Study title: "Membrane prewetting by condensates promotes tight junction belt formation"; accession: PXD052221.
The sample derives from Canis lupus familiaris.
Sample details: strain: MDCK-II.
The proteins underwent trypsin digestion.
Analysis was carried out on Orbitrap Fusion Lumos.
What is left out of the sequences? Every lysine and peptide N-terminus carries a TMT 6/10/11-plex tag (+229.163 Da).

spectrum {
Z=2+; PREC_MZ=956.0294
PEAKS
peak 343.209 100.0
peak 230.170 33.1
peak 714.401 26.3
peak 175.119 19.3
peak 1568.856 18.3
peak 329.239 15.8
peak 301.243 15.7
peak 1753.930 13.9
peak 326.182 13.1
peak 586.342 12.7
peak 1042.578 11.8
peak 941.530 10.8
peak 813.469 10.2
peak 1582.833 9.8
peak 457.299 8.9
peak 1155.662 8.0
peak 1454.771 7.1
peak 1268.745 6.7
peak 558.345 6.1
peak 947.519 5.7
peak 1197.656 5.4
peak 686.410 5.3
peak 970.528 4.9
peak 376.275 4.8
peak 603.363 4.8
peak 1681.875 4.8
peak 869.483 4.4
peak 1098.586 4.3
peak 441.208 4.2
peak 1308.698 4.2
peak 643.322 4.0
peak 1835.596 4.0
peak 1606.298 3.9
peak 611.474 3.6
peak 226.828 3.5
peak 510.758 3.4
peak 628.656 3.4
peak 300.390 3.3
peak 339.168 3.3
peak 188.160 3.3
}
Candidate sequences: {"VQEQVQTLLGQDPAR": "secure"}
PTMs: only the fixed ones | Formula: C79[13C]4H140N23[15N]O27 | Monoisotopic mass: 1910.0424 Da | Explained intensity: 86% | Bonds covered: 11 of 14 | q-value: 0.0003 | Measured neutral mass: 1910.044 Da | Residues whose order the peaks leave open: G10-D12, P13-A14
Peak labels: 175.119 -> y1 | 230.170 -> whole tag | 301.243 -> a1 | 326.182 -> y3-NH3 | 329.239 -> b1 | 343.209 -> y3 | 441.208 -> y4-NH3 | 457.299 -> b2 | 558.345 -> a3 | 586.342 -> b3 | 643.322 -> y6 | 686.410 -> a4 | 714.401 -> b4 | 813.469 -> b5 | 869.483 -> y8 | 941.530 -> b6 | 947.519 -> parent-NH3^2+ | 970.528 -> y9 | 1042.578 -> b7 | 1098.586 -> y10 | 1155.662 -> b8 | 1197.656 -> y11 | 1268.745 -> b9 | 1308.698 -> y12-NH3 | 1454.771 -> y13 | 1568.856 -> b12 | 1582.833 -> y14